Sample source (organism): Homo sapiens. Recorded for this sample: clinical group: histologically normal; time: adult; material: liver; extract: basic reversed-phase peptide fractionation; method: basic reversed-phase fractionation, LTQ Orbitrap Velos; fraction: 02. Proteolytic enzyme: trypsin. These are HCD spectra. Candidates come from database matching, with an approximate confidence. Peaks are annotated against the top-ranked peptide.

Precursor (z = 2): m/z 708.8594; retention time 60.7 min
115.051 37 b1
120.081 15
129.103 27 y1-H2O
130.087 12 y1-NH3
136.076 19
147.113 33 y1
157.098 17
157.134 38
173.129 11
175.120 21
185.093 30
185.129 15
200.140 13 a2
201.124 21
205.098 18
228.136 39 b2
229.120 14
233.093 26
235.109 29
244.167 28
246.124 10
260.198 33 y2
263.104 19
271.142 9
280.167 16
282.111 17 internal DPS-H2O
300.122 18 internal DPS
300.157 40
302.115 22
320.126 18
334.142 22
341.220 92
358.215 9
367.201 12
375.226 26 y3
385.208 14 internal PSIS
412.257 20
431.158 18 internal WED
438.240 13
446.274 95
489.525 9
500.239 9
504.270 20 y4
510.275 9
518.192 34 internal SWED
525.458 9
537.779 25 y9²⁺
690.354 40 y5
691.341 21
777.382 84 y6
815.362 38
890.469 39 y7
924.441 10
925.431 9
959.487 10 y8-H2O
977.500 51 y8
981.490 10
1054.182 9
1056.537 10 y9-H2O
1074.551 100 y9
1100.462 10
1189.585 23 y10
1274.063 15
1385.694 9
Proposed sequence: (carb)-AIDPSISWEDIK
ID confidence: secure
Molecular formula: C63H97N15O22 | Calculated monoisotopic mass: 1415.6933 Da | Mass error: +7.7 ppm | Backbone bonds with an ion: 11 of 11 | Source protein: 2-Hydroxyacid oxidase 1 (HAO1, Q9UJM8) | Location: 212-223 | Taxon: Homo sapiens | Residues whose order the peaks leave open: none